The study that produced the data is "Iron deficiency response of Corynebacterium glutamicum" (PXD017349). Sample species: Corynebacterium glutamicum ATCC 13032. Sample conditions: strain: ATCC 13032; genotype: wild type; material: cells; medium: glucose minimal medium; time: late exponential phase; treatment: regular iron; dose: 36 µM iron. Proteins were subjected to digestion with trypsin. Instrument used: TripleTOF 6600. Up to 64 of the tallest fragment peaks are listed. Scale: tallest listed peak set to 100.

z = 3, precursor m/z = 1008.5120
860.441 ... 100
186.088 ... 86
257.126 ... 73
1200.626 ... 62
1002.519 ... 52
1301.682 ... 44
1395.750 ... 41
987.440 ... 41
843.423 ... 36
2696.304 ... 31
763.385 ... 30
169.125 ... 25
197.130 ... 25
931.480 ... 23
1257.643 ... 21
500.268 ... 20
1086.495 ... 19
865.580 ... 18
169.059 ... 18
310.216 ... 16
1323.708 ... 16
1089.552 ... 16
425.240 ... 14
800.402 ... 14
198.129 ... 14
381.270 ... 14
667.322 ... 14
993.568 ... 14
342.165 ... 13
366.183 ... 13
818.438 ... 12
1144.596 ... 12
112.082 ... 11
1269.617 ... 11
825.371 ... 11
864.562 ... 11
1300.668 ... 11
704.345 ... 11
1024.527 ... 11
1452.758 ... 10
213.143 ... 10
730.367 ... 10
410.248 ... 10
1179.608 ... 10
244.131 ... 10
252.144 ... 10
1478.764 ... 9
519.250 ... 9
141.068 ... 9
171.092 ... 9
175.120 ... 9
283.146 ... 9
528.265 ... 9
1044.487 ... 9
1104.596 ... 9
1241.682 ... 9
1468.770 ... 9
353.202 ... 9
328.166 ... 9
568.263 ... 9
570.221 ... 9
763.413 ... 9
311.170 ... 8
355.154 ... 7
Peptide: ANAAPVIVPERSDVSTDTPTAAPPFWGTR, 90%
Chemical formula: C134H207N37O43 | Precursor mass error: -0.2 ppm | Explained intensity: 49% | Bond coverage: 11 of 28 | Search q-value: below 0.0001 | Taxon: Corynebacterium glutamicum | Neutral mass: 3022.514 Da
Peak identities:
| m/z | ion |
|---|---|
| 169.059 | b2-NH3 |
| 175.120 | y1 |
| 186.088 | b2 |
| 197.130 | int PV |
| 244.131 | int TAA |
| 257.126 | b3 |
| 310.216 | int PVI |
| 328.166 | b4 |
| 528.265 | int PPFW |
| 763.385 | y6 |
| 843.423 | y7-NH3 |
| 860.441 | y7 |
| 931.480 | y8 |
| 1002.519 | y9 |
| 1179.608 | b24++ |
| 1200.626 | y11 |
| 1301.682 | y12 |